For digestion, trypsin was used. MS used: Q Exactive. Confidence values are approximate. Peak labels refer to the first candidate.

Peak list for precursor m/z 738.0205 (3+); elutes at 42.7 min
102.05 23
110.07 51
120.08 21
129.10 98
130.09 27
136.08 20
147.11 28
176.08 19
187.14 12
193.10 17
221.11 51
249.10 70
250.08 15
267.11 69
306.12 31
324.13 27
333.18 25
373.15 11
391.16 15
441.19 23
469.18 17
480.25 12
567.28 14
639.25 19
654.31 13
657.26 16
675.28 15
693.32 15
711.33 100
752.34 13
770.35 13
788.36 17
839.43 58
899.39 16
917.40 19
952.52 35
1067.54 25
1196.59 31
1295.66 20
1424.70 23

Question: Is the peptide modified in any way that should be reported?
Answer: No, none.

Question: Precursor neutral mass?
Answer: That works out to 2211.040 Da: (m/z − 1.00728) × 3.

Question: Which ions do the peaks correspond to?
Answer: 147.11 is y_1 | 333.18 is y_3 | 480.25 is y_4 | 567.28 is y_5 | 654.31 is y_6 | 711.33 is y_7 | 839.43 is y_8 | 952.52 is y_9 | 1067.54 is y_10 | 1196.59 is y_11 | 1295.66 is y_12 | 1424.70 is y_13 | 267.11 is b_2 | 324.13 is b_3 | 675.28 is b_6 | 788.36 is b_7 | 917.40 is b_8 | 129.10 is y_1-H2O | 130.09 is y_1-NH3 | 693.32 is y_7-H2O | 249.10 is b_2-H2O | 306.12 is b_3-H2O | 469.18 is b_4-H2O | 657.26 is b_6-H2O | 770.35 is b_7-H2O | 899.39 is b_8-H2O | 110.07 is immonium H | 120.08 is immonium F | 136.08 is immonium Y

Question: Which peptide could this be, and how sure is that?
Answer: EHGYSTIEVEDLKGSSFGEK (confidence 0.99)

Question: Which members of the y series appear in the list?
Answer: y1, y3, y4, y5, y6, y7, y8, y9, y10, y11, y12 and y13.

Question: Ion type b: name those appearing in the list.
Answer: b2, b3, b6, b7 and b8.

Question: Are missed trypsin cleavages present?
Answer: 1; cleavage was missed after K13.

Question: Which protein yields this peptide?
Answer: Uncharacterized protein (FUT82_06465, A0A0B7GV07, Treponema phagedenis), residues 84 to 103.